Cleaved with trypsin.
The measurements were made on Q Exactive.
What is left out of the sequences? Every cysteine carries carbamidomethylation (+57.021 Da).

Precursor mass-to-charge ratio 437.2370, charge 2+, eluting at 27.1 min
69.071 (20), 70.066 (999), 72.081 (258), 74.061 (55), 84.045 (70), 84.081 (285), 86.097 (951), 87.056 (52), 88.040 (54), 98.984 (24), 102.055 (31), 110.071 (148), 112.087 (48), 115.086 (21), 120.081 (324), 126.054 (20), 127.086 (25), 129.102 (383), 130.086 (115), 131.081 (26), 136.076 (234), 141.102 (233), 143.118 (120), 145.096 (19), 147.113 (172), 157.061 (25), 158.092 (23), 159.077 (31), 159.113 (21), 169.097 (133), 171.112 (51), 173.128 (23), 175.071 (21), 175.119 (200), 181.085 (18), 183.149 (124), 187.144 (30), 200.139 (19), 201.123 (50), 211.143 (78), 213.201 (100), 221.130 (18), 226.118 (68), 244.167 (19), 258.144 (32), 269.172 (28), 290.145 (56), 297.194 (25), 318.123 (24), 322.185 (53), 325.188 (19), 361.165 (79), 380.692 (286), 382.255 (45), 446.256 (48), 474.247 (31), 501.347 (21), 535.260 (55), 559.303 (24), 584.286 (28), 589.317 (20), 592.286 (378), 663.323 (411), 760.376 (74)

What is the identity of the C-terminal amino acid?
R (arginine).

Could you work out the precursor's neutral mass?
872.459 Da, obtained as 2 × (m/z − 1.00728).

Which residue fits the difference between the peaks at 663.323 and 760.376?
The gap is 97.053, which matches proline (P), residue mass 97.053.

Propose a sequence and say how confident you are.
* LPAGVTCR (confidence 90%)

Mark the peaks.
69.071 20 ?
70.066 999 Imm-P
72.081 258 Imm-V
74.061 55 Imm-T
84.045 70 ?
84.081 285 ?
86.097 951 Imm-L/I
87.056 52 ?
88.040 54 ?
98.984 24 ?
102.055 31 ?
110.071 148 ?
112.087 48 Imm-R-NH3
115.086 21 ?
120.081 324 ?
126.054 20 ?
127.086 25 ?
129.102 383 ?
130.086 115 ?
131.081 26 ?
136.076 234 ?
141.102 233 internal-PA-CO
143.118 120 ?
145.096 19 ?
147.113 172 ?
157.061 25 ?
158.092 23 y1-NH3
159.077 31 ?
159.113 21 ?
169.097 133 internal-PA
171.112 51 ?
173.128 23 internal-VT-CO
175.071 21 ?
175.119 200 y1
181.085 18 ?
183.149 124 a2
187.144 30 ?
200.139 19 ?
201.123 50 internal-VT
211.143 78 b2
213.201 100 ?
221.130 18 ?
226.118 68 internal-PAG
244.167 19 ?
258.144 32 internal-GVT
269.172 28 ?
290.145 56 ?
297.194 25 ?
318.123 24 y2-NH3
322.185 53 ?
325.188 19 internal-PAGV
361.165 79 ?
380.692 286 y7 2+
382.255 45 ?
446.256 48 ?
474.247 31 ?
501.347 21 ?
535.260 55 y4
559.303 24 ?
584.286 28 ?
589.317 20 ?
592.286 378 y5
663.323 411 y6
760.376 74 y7

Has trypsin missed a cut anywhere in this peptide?
None.

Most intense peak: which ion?
What appears at m/z 70.066 is Imm-P, namely the immonium ion of proline.

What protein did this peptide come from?
Chitin-binding type-4 domain-containing protein (DPMN_153369, A0A9D4FNR9), residues 245 to 252; number of other genes with the same peptide: 2.

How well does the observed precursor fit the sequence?
By calculation the m/z is 437.2342, which means an error of +6.4 ppm.